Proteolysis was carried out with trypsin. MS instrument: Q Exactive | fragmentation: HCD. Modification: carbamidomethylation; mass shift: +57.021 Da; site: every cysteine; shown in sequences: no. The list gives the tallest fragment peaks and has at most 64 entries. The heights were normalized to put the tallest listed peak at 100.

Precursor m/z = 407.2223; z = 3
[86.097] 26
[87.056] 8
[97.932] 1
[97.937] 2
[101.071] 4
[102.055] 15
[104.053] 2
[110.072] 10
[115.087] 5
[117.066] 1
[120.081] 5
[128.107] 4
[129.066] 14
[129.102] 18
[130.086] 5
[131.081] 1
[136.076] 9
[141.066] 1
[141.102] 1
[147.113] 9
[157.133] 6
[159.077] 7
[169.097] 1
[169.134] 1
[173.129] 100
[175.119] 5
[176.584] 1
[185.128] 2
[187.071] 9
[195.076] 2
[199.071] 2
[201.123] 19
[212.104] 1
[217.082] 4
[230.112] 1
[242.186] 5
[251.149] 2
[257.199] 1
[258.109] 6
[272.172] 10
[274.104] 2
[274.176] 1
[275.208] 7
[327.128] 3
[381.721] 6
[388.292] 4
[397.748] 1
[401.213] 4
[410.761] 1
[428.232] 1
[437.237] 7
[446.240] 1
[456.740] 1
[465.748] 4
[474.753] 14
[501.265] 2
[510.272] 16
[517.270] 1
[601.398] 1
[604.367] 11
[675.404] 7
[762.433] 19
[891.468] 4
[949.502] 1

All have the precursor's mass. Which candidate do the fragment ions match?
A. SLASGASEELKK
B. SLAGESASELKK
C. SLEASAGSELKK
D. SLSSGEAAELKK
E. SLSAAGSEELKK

B
Matched b and y ions by option: 6 for A, 11 for B, 6 for C, 5 for D and 5 for E.

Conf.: 99%
Matched peaks: 147.113 is y1, 275.208 is y2, 388.292 is y3, 604.367 is y5, 675.404 is y6, 762.433 is y7, 381.721 is y7^2+, 446.240 is y8^2+, 474.753 is y9^2+, 510.272 is y10^2+, 201.123 is b2, 129.102 is y1-H2O, 130.086 is y1-NH3, 257.199 is y2-H2O, 437.237 is y8-H2O^2+, 465.748 is y9-H2O^2+, 501.265 is y10-H2O^2+, 173.129 is a2, 101.071 is AG-CO internal, 129.066 is AG internal, 131.081 is SA-CO internal, 141.066 is SA-H2O internal, 157.133 is LA-CO internal, 159.077 is SA internal, 185.128 is LA internal, 187.071 is GE internal, 199.071 is ES-H2O internal, 217.082 is ES internal, 242.186 is LK internal, 258.109 is AGE internal, 274.104 is GES internal, 86.097 is imm L/I, 102.055 is imm E